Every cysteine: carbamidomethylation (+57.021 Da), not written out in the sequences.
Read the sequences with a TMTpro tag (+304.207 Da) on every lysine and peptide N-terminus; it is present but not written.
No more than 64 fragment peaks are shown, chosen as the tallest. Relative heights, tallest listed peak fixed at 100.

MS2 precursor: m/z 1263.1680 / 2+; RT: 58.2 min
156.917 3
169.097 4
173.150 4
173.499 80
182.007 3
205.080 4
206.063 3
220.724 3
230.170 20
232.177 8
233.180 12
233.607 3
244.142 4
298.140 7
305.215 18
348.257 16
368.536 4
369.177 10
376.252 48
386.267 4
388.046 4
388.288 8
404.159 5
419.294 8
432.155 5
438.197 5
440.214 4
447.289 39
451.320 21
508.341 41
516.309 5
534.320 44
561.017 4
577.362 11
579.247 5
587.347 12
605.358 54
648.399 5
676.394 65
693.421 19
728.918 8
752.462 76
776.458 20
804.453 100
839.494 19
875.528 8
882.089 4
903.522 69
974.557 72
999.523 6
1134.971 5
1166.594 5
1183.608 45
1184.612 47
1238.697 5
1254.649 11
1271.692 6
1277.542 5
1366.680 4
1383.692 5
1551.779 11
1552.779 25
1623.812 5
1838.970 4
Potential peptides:
#1 AASAAQVAPAEAPSCSPFGK, 99%
Modifications: only the fixed ones
Molecular formula: C98[13C]14H179N25[15N]4O34S
Annotated peaks: 451.320 (y1) | 508.341 (y2) | 752.462 (y4) | 839.494 (y5) | 999.523 (y6) | 1183.608 (y8) | 1254.649 (y9) | 1383.692 (y10) | 1551.779 (y12) | 376.252 (b1) | 447.289 (b2) | 534.320 (b3) | 605.358 (b4) | 676.394 (b5) | 804.453 (b6) | 903.522 (b7) | 974.557 (b8) | 1271.692 (b11) | 516.309 (b3-H2O) | 587.347 (b4-H2O) | 348.257 (a1) | 419.294 (a2) | 577.362 (a4) | 648.399 (a5) | 776.458 (a6) | 875.528 (a7) | 169.097 (AP internal) | 298.140 (PAE internal) | 369.177 (APAE internal) | 432.155 (PSCS internal) | 305.215 (intact tag) | 1184.612 (y8 M+1)

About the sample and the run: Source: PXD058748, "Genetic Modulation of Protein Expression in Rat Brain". The specimen is from Rattus norvegicus. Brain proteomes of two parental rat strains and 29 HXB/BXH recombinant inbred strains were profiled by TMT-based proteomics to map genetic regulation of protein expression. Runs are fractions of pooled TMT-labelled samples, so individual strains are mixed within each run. Sample conditions: material: whole brain. Enzyme used for proteolysis: trypsin. These are HCD spectra acquired on Orbitrap Fusion.